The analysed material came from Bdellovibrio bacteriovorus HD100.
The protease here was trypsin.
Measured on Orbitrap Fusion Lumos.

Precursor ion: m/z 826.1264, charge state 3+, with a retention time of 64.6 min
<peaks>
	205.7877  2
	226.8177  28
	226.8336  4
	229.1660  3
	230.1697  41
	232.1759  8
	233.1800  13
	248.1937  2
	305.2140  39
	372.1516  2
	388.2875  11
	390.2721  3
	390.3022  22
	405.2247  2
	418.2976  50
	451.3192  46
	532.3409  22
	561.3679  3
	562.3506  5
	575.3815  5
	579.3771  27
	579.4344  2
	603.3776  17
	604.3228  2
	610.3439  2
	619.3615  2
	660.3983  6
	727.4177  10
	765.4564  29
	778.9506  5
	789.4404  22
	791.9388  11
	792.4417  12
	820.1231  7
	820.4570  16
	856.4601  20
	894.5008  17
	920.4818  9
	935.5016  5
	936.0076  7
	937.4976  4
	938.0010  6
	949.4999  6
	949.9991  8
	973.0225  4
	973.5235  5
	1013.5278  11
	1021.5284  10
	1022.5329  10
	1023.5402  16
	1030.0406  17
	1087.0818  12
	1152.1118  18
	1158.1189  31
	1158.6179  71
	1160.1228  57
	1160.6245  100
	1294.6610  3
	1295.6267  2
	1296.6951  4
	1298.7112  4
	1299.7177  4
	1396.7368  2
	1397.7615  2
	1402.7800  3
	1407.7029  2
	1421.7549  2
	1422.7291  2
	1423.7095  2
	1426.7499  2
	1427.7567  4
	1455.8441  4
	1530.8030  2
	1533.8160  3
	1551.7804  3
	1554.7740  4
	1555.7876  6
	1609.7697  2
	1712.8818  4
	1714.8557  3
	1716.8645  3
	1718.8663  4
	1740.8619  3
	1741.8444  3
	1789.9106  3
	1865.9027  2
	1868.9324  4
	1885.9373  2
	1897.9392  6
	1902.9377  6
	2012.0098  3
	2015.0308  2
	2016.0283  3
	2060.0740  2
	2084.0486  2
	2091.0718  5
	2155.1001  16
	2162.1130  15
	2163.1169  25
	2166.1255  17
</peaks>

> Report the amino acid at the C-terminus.
Lysine, written K.

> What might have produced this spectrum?
[TMTpro]-INAGEMTK[TMTpro]EEWQK[TMTpro]
Probability correct: 0.99
Alternative assignments: none

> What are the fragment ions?
305.2140 (tag ion), 372.1516 (internal NAGE), 390.3022 (a1), 418.2976 (b1), 451.3192 (y1), 532.3409 (b2), 561.3679 (y2-H2O), 562.3506 (y2-NH3), 575.3815 (a3), 579.3771 (y2), 603.3776 (b3), 660.3983 (b4), 727.4177 (b8^2), 765.4564 (y3), 778.9506 (y7^2), 789.4404 (b5), 791.9388 (b9^2), 792.4417 (internal TK[TMTpro]EE), 820.1231 (precursor-H2O^3), 820.4570 (precursor-NH3^3), 856.4601 (b10^2), 894.5008 (y4), 920.4818 (b6), 937.4976 (y10^2), 938.0010 (y10^2 isotope), 949.4999 (b11^2), 949.9991 (b11^2 isotope), 973.0225 (y11^2), 973.5235 (y11^2 isotope), 1013.5278 (b12^2), 1021.5284 (b7), 1022.5329 (b7 isotope), 1023.5402 (y5), 1030.0406 (y12^2), 1455.8441 (y6)

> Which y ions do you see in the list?
y1, y2, y3, y4, y5, y6, y7, y10, y11 and y12.

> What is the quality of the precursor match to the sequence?
Theoretical m/z 826.1277; mass error -1.6 ppm.

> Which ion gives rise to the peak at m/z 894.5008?
Peak m/z 894.5008 -> y4: the last 4 residues (EWQK), charge 1+.